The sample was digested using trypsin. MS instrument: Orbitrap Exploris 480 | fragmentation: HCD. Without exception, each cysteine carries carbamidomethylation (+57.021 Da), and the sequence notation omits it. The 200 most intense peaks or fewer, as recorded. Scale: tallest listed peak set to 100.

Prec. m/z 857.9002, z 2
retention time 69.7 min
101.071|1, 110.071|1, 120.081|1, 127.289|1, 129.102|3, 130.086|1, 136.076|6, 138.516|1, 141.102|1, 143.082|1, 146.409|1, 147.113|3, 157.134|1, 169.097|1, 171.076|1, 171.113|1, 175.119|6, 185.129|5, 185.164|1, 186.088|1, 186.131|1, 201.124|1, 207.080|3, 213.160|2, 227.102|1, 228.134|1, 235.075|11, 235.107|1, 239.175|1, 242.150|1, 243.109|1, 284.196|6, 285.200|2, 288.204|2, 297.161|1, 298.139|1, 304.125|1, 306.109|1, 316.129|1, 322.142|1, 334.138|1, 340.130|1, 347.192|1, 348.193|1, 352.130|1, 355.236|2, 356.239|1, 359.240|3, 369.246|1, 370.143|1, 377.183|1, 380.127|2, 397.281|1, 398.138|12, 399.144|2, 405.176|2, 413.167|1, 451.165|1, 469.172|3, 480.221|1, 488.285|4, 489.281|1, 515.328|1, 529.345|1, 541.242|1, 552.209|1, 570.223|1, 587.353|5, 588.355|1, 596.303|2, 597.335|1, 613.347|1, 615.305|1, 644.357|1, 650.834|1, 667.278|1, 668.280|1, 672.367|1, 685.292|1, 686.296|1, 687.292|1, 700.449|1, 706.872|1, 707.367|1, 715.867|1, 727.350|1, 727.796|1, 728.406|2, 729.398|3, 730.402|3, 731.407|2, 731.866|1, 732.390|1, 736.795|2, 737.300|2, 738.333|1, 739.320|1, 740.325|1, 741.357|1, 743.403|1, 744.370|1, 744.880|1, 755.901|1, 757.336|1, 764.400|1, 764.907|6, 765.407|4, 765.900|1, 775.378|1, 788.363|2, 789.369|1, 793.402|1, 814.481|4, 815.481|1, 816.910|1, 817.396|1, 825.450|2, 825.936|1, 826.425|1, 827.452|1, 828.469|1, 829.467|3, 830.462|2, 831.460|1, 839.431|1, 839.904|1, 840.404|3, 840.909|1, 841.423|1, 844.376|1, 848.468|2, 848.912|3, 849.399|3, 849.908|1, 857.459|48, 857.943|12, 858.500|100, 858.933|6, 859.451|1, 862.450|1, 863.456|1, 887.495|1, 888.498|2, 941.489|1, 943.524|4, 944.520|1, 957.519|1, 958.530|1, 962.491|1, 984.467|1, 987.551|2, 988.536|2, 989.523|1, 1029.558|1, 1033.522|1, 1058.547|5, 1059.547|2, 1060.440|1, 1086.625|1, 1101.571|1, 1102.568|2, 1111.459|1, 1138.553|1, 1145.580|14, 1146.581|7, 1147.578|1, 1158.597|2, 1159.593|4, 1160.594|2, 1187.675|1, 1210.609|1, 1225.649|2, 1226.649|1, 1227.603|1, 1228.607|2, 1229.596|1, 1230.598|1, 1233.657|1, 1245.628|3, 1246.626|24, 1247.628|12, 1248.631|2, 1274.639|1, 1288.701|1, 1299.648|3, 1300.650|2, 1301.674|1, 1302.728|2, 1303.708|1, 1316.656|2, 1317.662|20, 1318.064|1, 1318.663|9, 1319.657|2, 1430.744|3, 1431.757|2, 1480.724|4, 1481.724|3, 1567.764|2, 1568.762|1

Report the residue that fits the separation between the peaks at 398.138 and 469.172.
The peaks are 71.034 apart, matching alanine (A) with residue mass 71.037.

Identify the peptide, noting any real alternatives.
1. M[Oxidation]SYATSDENIVEAIR [99%]

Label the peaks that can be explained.
imm(Y) 136.076
b2-CH4SO 171.076
y1 175.119
IV-CO internal 185.164
a2 207.080
IV internal 213.160
NI internal 228.134
b2 235.075
YA internal 235.107
y2 288.204
SYA internal 322.142
b3-CH4SO 334.138
y3 359.240
a3 370.143
b3-H2O 380.127
b3 398.138
b3+i 399.144
b4-CH4SO 405.176
b4-H2O 451.165
b4 469.172
y4 488.285
b5-H2O 552.209
b5 570.223
y5 587.353
y5+i 588.355
y11-NH3(2+) 615.305
y13-H2O(2+) 731.866
y14-H2O(2+) 775.378
y7 814.481
y7+i 815.481
y8 943.524
y8+i 944.520
y9 1058.547
y9+i 1059.547
y10 1145.580
y10+i 1146.581
y10+2i 1147.578
y11-H2O 1228.607
y11 1246.626
y11+i 1247.628
y11+2i 1248.631
y12-H2O 1299.648
y12-H2O+i 1300.650
y12 1317.662
y12+i 1318.663
y12+2i 1319.657
y13 1480.724
y13+i 1481.724
y14 1567.764
y14+i 1568.762
Probably mixed in: IAVLASGNGTNAENIIR (2+), giving b2 185.129, b3 284.196, b4 397.281, y4 515.328, y10 1101.571, y13 1316.656